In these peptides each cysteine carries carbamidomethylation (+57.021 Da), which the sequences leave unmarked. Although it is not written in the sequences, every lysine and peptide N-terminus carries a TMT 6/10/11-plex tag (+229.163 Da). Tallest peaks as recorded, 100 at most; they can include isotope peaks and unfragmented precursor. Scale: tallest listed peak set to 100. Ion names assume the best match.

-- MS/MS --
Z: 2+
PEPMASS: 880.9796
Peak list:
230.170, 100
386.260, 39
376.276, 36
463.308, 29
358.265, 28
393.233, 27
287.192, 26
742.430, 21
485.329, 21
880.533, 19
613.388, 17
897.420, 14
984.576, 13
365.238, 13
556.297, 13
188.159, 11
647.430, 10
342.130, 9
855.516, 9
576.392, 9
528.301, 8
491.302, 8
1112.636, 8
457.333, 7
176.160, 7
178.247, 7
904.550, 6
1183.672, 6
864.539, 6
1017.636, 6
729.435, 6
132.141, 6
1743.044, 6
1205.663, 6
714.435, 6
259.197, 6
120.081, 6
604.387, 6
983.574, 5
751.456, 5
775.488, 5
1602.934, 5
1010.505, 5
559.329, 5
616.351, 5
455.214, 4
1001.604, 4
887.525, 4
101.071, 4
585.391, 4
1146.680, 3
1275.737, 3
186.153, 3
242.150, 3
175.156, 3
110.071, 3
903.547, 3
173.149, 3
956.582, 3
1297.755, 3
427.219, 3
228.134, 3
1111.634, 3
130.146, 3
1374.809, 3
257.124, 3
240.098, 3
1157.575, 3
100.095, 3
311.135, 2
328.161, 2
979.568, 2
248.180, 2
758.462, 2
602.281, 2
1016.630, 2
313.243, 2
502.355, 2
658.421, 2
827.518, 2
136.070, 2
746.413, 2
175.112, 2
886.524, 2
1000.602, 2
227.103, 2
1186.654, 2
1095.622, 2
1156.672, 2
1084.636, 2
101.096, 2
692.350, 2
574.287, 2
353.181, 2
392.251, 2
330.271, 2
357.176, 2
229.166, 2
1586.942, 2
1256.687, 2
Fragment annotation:
y1 +K: 376.28
y2 +D: 491.30
y3 +I: 604.39
y4 +F: 751.46
y5 +L: 864.54
y6 +D: 979.57
y8 +PE: 1205.66
b1 +Y: 393.23
b2 +Y: 556.30
b5 +PED: 897.42
b6 +L: 1010.51
b7 +F: 1157.58
y1-H2O: 358.27
a1: 365.24
a2: 528.30
internal-PED: 342.13
internal-PEDL: 455.21
internal-PEDLF: 602.28
immonium F: 120.08
cleaved tag: 230.17
reporter: 130.15
Putative peptide: YYPEDLFIDK
Confidence in the match: almost certain, 99%
Calculated monoisotopic mass: 1759.9438 Da
Mass error: +0.5 ppm
Measured neutral mass: 1759.945 Da
Residues whose order the peaks leave open: P3-E4

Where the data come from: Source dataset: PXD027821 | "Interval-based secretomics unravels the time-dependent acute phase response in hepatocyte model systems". Sample source (organism): Homo sapiens. Sample details: material: secretome (cell culture supernatant). The proteins underwent trypsin digestion. For these measurements the instrument was Q Exactive.